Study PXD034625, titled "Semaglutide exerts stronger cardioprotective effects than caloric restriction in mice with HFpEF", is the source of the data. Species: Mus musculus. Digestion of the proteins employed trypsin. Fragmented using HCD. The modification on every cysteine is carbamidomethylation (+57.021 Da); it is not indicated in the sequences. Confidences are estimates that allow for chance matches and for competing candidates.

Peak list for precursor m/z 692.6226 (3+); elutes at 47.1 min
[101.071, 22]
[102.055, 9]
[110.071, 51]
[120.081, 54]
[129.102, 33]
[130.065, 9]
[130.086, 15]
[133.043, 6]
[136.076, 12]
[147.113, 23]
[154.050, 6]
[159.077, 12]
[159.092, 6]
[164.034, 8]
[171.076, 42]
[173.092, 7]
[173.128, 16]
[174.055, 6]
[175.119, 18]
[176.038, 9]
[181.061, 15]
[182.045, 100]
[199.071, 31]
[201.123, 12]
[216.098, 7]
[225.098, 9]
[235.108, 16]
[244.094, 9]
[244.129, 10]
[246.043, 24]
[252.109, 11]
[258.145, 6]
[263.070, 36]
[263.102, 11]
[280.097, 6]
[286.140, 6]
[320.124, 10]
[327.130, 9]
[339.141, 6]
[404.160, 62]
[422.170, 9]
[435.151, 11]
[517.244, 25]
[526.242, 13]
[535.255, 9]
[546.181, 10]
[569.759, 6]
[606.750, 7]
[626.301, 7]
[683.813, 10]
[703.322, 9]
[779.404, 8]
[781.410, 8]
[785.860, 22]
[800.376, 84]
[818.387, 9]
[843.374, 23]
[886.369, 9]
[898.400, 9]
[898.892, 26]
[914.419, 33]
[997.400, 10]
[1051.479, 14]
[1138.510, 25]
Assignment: unknown
Observed mass: 2074.846 Da